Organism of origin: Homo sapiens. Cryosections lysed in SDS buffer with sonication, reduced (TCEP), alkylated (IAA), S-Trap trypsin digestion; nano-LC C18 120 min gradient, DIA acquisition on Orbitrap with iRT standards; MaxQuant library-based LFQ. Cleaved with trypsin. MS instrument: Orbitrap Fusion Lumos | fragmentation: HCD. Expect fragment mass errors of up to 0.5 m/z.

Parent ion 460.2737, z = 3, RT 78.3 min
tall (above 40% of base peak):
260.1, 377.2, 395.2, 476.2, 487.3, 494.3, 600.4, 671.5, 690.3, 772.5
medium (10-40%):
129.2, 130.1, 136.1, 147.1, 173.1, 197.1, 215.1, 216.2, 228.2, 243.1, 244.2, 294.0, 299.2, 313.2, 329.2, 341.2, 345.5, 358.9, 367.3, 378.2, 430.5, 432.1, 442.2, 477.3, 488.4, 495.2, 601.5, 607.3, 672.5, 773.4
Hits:
1) (fo)-HGATVLTALGGILK | 85%
Chemical formula: C62H107N17O18 | Theoretical neutral mass: 1377.7980 Da | Bond coverage: 9 of 13 | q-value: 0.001 | Protein match: Myoglobin (MB, P02144) | Organism: Homo sapiens
Annotated peaks:
| m/z | ion |
|---|---|
| 129.2 | y1-H2O |
| 147.1 | y1 |
| 244.2 | y5++ |
| 260.1 | y2 |
| 294.0 | b3 |
| 377.2 | b4-H2O |
| 378.2 | b4-H2O isotope |
| 395.2 | b4 |
| 476.2 | b5-H2O |
| 477.3 | b5-H2O isotope |
| 487.3 | y5 |
| 488.4 | y5 isotope |
| 494.3 | b5 |
| 495.2 | b5 isotope |
| 600.4 | y6 |
| 601.5 | y6 isotope |
| 607.3 | b6 or y13++ |
| 671.5 | y7 |
| 690.3 | b7-H2O |
| 772.5 | y8 |
| 773.4 | y8 isotope |